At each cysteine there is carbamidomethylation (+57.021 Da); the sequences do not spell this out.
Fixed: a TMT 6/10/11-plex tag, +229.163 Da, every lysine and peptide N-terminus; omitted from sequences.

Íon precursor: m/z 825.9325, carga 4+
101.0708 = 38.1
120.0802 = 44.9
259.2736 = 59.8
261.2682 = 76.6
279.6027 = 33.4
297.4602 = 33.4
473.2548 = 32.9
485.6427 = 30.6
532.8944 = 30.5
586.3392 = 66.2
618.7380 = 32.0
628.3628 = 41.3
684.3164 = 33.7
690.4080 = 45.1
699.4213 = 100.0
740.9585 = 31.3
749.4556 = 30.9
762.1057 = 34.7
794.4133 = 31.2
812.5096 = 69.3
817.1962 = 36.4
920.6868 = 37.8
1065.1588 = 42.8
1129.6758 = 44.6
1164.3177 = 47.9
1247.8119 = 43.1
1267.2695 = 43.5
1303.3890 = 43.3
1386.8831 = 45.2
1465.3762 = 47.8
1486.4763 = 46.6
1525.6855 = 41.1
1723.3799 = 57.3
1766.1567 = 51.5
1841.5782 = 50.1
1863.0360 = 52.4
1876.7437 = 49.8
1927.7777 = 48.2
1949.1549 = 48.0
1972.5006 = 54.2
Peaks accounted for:
628.3628	y(3)
473.2548	b(2)
586.3392	b(3)
699.4213	b(4)
812.5096	b(5)
101.0708	immonium Q
120.0802	immonium F
Call: DQLLLQQFLQECDELRDWLHDK - possible, 60%

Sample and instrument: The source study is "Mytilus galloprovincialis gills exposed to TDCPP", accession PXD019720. Sampled organism(s): Mytilus galloprovincialis. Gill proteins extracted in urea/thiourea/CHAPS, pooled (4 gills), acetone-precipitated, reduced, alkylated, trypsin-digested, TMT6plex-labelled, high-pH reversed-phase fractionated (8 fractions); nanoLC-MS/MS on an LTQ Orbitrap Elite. Sample conditions: run type: fraction series; material: gills; mixed conditions: control, solvent control (acetone) and TDCPP 10 µg/L at 7 and 28 days; extract: high pH reversed-phase peptide fraction; fraction: fraction 5. Protease for the digest: trypsin. The data come from LTQ Orbitrap Elite.